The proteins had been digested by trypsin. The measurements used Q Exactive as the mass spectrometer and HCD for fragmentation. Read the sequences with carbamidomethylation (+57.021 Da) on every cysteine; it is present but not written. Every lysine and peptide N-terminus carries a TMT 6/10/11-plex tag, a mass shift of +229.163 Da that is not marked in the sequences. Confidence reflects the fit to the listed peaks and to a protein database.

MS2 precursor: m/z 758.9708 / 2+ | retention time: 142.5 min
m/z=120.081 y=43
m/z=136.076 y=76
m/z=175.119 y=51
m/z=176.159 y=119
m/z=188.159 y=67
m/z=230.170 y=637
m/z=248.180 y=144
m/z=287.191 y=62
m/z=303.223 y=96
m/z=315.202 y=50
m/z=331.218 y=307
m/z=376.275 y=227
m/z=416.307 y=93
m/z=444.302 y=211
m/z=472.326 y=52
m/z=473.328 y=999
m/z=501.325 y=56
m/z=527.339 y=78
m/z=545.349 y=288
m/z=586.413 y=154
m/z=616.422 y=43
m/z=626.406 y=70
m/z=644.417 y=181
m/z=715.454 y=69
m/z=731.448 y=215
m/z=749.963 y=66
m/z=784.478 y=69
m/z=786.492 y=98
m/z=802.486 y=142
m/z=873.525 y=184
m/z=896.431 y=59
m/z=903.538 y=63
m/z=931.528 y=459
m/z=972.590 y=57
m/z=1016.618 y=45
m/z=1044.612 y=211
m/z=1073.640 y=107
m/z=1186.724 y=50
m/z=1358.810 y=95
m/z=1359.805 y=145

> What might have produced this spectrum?
TITVSAELPK (good, 90%) or TVATLSILGTRR (speculative, 5%)
Another sequence also explains some of the peaks.

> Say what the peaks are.
y2+	473.328
whole tag	230.170
b7+	931.528
b1+	331.218
b3+	545.349
y1+	376.275
b5+	731.448
b8+	1044.612
b2+	444.302
y6+	873.525
b4+	644.417
y3+	586.413
b6+	802.486
y8+	1073.640
y5+	786.492
a1+	303.223
a2+	416.307
b3-H2O+	527.339
b4-H2O+	626.406
y4+	715.454
b6-H2O+	784.478
precursor-H2O++	749.963
a7+	903.538
y7+	972.590
y9+	1186.724
a8+	1016.618
a4+	616.422